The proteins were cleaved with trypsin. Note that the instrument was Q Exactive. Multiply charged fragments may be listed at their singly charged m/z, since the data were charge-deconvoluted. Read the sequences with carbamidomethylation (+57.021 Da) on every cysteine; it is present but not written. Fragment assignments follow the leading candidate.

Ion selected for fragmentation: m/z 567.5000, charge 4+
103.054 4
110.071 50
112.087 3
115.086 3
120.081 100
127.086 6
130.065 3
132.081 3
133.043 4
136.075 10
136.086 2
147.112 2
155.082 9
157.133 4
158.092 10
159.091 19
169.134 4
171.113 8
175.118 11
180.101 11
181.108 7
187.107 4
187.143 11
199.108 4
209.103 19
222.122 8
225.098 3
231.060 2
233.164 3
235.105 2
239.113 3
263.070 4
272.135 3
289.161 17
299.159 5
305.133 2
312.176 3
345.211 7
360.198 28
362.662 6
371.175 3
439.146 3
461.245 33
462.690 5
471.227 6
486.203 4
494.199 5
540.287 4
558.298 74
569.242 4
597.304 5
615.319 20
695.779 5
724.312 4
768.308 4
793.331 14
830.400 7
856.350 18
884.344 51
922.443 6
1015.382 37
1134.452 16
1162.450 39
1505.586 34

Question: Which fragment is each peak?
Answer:
110.071: H immonium
112.087: R-NH3 immonium
120.081: F immonium
127.086: internal-GP-CO
133.043: C(cam) immonium
136.075: Y immonium
155.082: internal-GP
158.092: y1-NH3
171.113: internal-PT-CO
175.118: y1
181.108: a2
199.108: internal-PT
209.103: b2
222.122: y5-H2O 2+
231.060: internal-DD
239.113: internal-TH
272.135: y3-NH3
289.161: y3
299.159: y7-H2O 2+
305.133: b3-H2O
360.198: y4
362.662: b6 2+
439.146: internal-CMF
461.245: y5
486.203: b4
540.287: y6-H2O
558.298: y6
569.242: b5-H2O
597.304: y7-H2O
615.319: y7
695.779: b11 2+
724.312: b6
856.350: a7
884.344: b7
1015.382: b8
1134.452: a9
1162.450: b9
1505.586: b12

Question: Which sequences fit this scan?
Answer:
* HANYTHCMFLDDFGPTAGGR (99%)